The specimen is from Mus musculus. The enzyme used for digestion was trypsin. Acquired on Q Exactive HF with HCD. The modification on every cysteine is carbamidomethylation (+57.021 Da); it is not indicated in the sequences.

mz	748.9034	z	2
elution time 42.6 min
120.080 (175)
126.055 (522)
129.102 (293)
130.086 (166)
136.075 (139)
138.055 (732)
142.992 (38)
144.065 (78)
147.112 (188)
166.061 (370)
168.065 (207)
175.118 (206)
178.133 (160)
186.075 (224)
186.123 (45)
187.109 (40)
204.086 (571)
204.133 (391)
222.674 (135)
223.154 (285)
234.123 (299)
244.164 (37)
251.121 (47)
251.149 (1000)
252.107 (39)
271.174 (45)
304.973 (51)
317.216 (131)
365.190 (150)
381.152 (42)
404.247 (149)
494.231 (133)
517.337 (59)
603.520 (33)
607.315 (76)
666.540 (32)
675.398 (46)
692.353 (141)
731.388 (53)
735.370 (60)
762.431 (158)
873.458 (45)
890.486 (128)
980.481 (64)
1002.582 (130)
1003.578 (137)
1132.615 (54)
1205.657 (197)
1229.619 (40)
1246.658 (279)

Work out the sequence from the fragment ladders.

With m/z 748.9034 and charge 2+, the precursor has a neutral mass of 1495.792 Da.

Start at 19.018 (water plus a proton) and follow the y series from the C-terminus:
y1 147.112: +128.094 = K
y2 204.133: +57.021 = G
y3 317.216: +113.083 = L/I
y4 404.247: +87.031 = S
y5 517.337: +113.090 = L/I
y7 675.398: +158.061 = a gap, perhaps A + S, or G + T
y8 762.431: +87.033 = S
y9 890.486: +128.055 = Q
y10 1003.578: +113.092 = L/I
y11 1132.615: +129.037 = E
y12 1246.658: +114.043 = N
Remainder from the last y ion to MH+: 250.14 = a gap, perhaps H + L/I

Reading from the N-terminal end, the b series starts at a proton (1.007):
b2 251.149: +250.142 = a gap, perhaps H + L/I
b3 365.190: +114.041 = N
b4 494.231: +129.041 = E
b5 607.315: +113.084 = L/I
b6 735.370: +128.055 = Q
b 980.481: +245.111 = a gap, left open

Together the steps give [250.142 Da]NELQS[158.061 Da]LSLGK, with each open stretch written as its mass. I and L are not distinguished.

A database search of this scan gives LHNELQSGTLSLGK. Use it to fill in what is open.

250.142: LH, 250.143 by calculation
158.061: GT, 158.069 by calculation
Total: 1495.799 Da calculated, 1495.792 Da from the precursor.

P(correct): 99%
Ions assigned:
147.112 → y(1)
204.133 → y(2)
317.216 → y(3)
404.247 → y(4)
517.337 → y(5)
675.398 → y(7)
762.431 → y(8)
890.486 → y(9)
1003.578 → y(10)
1132.615 → y(11)
1246.658 → y(12)
692.353 → y(13) 2+
251.149 → b(2)
365.190 → b(3)
494.231 → b(4)
607.315 → b(5)
735.370 → b(6)
980.481 → b(9)
129.102 → y(1)-H2O
130.086 → y(1)-NH3
186.123 → y(2)-H2O
187.109 → y(2)-NH3
873.458 → y(9)-NH3
1229.619 → y(12)-NH3
223.154 → a(2)
252.107 → internal-HN
381.152 → internal-HNE